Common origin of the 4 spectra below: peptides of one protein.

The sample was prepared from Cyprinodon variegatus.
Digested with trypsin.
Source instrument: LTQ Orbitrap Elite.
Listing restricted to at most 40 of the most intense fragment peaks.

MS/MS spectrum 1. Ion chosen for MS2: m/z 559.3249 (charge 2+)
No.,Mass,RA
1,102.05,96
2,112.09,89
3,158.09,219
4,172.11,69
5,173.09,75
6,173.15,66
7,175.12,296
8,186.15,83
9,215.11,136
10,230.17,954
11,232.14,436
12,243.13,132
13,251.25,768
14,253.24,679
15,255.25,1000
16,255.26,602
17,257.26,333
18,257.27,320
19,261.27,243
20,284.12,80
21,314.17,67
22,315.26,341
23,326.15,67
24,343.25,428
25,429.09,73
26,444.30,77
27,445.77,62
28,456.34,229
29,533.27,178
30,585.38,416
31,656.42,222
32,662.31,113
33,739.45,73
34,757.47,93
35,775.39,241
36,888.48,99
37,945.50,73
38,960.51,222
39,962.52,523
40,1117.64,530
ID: (tmt)-ILEATEGR 0.99
What each peak is: [(102.05, "immonium E"), (112.09, "immonium R-NH3"), (158.09, "y1-NH3"), (175.12, "y1"), (215.11, "y2-NH3"), (230.17, "tag ion"), (232.14, "y2"), (314.17, "internal LEA"), (315.26, "a1"), (343.25, "b1"), (456.34, "b2"), (533.27, "y5"), (585.38, "b3"), (656.42, "b4"), (662.31, "y6"), (739.45, "b5-H2O"), (757.47, "b5"), (775.39, "y7"), (1117.64, "p")]

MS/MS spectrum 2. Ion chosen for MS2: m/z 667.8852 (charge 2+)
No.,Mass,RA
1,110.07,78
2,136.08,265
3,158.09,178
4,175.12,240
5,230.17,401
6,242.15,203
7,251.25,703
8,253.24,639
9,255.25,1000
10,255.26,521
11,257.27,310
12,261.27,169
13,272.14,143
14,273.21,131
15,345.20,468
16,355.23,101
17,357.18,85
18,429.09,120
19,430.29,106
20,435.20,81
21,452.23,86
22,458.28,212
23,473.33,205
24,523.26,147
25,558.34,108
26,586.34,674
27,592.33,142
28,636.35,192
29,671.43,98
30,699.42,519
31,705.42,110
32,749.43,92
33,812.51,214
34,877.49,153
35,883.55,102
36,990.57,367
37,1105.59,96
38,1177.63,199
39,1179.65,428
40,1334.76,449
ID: (tmt)-DLQLLAYGGR 0.99
What each peak is: [(136.08, "immonium Y"), (158.09, "y1-NH3"), (175.12, "y1"), (230.17, "tag ion"), (242.15, "internal LQ"), (272.14, "y3-NH3"), (345.20, "b1"), (355.23, "internal LQL"), (430.29, "a2"), (435.20, "y4-NH3"), (452.23, "y4"), (458.28, "b2"), (523.26, "y5"), (558.34, "a3"), (586.34, "b3"), (636.35, "y6"), (671.43, "a4"), (699.42, "b4"), (749.43, "y7"), (812.51, "b5"), (877.49, "y8"), (883.55, "b6"), (990.57, "y9"), (1334.76, "p")]

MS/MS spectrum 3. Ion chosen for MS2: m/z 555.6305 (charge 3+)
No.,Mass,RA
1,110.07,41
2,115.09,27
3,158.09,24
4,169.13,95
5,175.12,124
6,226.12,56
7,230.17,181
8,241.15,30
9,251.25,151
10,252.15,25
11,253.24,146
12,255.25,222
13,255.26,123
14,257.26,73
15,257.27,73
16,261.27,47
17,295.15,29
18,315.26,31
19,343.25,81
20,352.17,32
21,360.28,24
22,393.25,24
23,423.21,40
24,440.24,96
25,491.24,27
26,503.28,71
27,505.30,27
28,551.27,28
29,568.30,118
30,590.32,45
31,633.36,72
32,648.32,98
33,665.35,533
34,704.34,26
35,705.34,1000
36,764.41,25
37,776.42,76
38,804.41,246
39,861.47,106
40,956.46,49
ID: (tmt)-LC(cam)SDVPVPQAGHR 0.99
What each peak is: [(110.07, "immonium H"), (158.09, "y1-NH3"), (175.12, "y1"), (226.12, "internal PQ"), (230.17, "tag ion"), (295.15, "y2-NH3"), (315.26, "a1"), (343.25, "b1"), (352.17, "y3-NH3"), (393.25, "internal VPVP"), (423.21, "y4-NH3"), (440.24, "y4"), (491.24, "internal PQAGH"), (503.28, "b2"), (551.27, "y5-NH3"), (568.30, "y5"), (590.32, "b3"), (648.32, "y6-NH3"), (665.35, "y6"), (705.34, "b4"), (764.41, "y7"), (776.42, "a5"), (804.41, "b5"), (861.47, "y8")]

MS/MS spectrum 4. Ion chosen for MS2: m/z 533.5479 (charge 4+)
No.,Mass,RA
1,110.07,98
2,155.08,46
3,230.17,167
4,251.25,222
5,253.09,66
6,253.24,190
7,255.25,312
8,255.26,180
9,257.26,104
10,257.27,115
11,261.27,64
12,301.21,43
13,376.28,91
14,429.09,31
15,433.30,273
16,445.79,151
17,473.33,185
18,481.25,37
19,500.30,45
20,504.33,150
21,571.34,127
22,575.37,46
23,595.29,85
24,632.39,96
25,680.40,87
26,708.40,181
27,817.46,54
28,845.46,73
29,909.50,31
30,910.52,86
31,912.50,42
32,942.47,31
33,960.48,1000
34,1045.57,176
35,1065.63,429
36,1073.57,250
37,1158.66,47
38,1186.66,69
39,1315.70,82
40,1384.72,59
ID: (tmt)-AAQAHHDIIESPGAAGK(tmt) 0.99
What each peak is: [(110.07, "immonium H"), (155.08, "internal PG"), (230.17, "tag ion"), (253.09, "internal HD"), (301.21, "b1"), (376.28, "y1"), (433.30, "y2"), (500.30, "b3"), (504.33, "y3"), (571.34, "b4"), (575.37, "y4"), (632.39, "y5"), (680.40, "a5"), (708.40, "b5"), (817.46, "a6"), (845.46, "b6"), (942.47, "b7-H2O"), (960.48, "b7"), (1045.57, "a8"), (1073.57, "b8"), (1158.66, "a9"), (1186.66, "b9"), (1315.70, "b10"), (1384.72, "b11-H2O")]

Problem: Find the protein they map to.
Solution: Crystallin, zeta (quinone reductase) (A0A3Q2G0L5).

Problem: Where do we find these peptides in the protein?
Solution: LCSDVPVPQAGHR (23-35), ILEATEGR (208-215), DLQLLAYGGR (232-241), AAQAHHDIIESPGAAGK (307-323).

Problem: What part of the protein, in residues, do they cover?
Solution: The peptides cover 48 of the 328 residues, i.e. 15%.